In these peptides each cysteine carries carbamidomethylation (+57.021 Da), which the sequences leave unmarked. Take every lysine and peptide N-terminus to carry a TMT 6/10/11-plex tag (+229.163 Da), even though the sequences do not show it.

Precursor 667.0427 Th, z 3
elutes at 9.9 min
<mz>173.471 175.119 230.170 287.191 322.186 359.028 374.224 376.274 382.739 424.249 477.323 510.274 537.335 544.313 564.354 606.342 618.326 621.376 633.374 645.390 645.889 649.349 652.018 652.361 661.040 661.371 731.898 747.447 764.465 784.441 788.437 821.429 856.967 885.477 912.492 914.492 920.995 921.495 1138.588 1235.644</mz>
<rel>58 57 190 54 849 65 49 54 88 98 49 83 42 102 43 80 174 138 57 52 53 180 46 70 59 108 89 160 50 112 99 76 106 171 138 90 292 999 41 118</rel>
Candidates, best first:
#1 GHLARPPEQYGSTK (99%)
PTMs: only the fixed ones
Chemical formula: C83[13C]8H145N23[15N]2O25
Calculated mass: 1998.1053 Da
Precursor error: +0.5 ppm
Share of listed intensity explained: 55%
Cleavages seen: 11 of 13
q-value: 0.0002
Precursor neutral mass: 1998.106 Da
Peak labels:
* 322.186 = int HLA
* 230.170 = whole tag
* 618.326 = y_9++
* 747.447 = b_5-NH3
* 912.492 = y_6
* 621.376 = y_4
* 1235.644 = y_9
* 784.441 = y_5
* 661.371 = precursor-NH3+++
* 856.967 = y_13++
* 544.313 = b_8++
* 788.437 = y_12++
* 424.249 = b_2
* 731.898 = y_11++
* 382.739 = b_5++
* 661.040 = precursor-H2O+++
* 287.191 = b_1
* 376.274 = y_1
* 764.465 = b_5
* 477.323 = y_2
* 374.224 = b_5-NH3++
* 564.354 = y_3
* 537.335 = b_3
* 1138.588 = y_8

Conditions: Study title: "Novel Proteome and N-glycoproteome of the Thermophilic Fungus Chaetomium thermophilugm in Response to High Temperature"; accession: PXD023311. organism=Thermochaetoides thermophila. Conditions of this sample: strain: CGMCC 3.17990; material: mycelium; medium: CCM medium; time: 3 days growth; temperature: 30, 50 and 55 °C mixed in one TMT set; fraction: 14. Enzyme: trypsin. The mass spectrometer used was Q Exactive Plus, with HCD as the fragmentation method.